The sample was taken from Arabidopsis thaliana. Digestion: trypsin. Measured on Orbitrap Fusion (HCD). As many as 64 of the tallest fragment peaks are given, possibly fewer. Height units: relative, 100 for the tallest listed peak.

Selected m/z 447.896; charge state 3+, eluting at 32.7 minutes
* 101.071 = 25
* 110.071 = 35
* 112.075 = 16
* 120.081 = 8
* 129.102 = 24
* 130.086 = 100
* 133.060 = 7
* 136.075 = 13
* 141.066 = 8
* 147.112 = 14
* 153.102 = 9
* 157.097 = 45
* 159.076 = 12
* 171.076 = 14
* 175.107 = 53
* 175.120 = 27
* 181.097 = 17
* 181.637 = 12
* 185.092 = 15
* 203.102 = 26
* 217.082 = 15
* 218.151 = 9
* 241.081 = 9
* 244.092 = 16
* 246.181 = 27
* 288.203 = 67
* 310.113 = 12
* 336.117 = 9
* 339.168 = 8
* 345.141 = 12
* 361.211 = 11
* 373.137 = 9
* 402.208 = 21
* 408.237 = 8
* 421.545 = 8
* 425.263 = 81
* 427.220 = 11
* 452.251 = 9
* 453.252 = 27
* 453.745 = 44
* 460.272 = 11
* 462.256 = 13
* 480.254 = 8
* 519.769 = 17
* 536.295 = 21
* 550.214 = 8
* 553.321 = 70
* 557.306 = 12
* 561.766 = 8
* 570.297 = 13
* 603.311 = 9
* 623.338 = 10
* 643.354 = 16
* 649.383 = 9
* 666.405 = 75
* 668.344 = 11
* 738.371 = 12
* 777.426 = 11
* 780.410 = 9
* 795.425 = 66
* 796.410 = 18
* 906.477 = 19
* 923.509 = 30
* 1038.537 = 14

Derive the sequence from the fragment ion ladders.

Precursor m/z 447.896, charge 3+, neutral mass 1340.666 Da.

y-ion series, C-terminus onward, starting at 19.018 (water plus a proton):
y1 175.120: +156.102 = R
y2 288.203: +113.083 = L/I
y3 425.263: +137.060 = H
y4 553.321: +128.058 = Q
y5 666.405: +113.084 = L/I
y7 923.509: +257.104 = a mass that would fit A + W, or E + Q
y8 1038.537: +115.028 = D
What remains between the final y ion and the whole peptide (MH+)? 303.14 = a mass that would fit M(+15.99) + R

These singly charged ions give only part of the sequence: [303.14 Da]D[257.104 Da]LQHLR. L is written for L/I.

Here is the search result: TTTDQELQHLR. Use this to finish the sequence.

The gap of 303.14 is TTT, calculated 303.143.
The gap of 257.104 is QE, calculated 257.101.
The peptide's calculated mass is 1340.668 Da.

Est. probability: 99%
Peak assignments: {"101.071": "immonium Q", "110.071": "immonium H", "175.107": "a2", "175.120": "y1", "185.092": "b2-H2O", "203.102": "b2", "217.082": "internal-TD", "244.092": "internal-DQ", "288.203": "y2", "345.141": "internal-TDQ", "373.137": "internal-DQE", "408.237": "y3-NH3", "425.263": "y3", "453.252": "y7-H2O(2+)", "453.745": "y7-NH3(2+)", "462.256": "y7(2+)", "519.769": "y8(2+)", "536.295": "y4-NH3", "553.321": "y4", "570.297": "y9(2+)", "649.383": "y5-NH3", "666.405": "y5", "777.426": "y6-H2O", "906.477": "y7-NH3", "923.509": "y7", "1038.537": "y8"}